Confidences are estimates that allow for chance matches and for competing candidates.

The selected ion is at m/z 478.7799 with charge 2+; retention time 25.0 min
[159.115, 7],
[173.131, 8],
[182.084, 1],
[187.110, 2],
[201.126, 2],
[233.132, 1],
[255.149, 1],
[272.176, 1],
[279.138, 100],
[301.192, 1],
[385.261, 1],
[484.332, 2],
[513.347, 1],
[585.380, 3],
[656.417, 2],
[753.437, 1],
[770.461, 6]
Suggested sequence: SVNATVLPR [very high]
PTMs: none
Formula: C41H73N13O13
Mass error: +0.2 ppm
Backbone bonds with an ion: 6 of 8
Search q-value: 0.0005
Neutral mass: 955.545 Da
Matched peaks:
ion	m/z
y2 +PR	272.176
y3 +L	385.261
y4 +V	484.332
y5 +T	585.380
y6 +A	656.417
y7 +N	770.461
b2 +SV	187.110
y2-NH3	255.149
y7-NH3	753.437
a2	159.115

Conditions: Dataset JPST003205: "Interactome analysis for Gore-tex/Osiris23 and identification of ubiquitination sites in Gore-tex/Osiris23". Sample from Drosophila melanogaster. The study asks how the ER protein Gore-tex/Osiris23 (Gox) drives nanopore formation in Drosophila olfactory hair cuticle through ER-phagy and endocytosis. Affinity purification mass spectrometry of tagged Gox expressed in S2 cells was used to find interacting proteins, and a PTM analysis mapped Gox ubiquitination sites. Proteins were subjected to digestion with trypsin.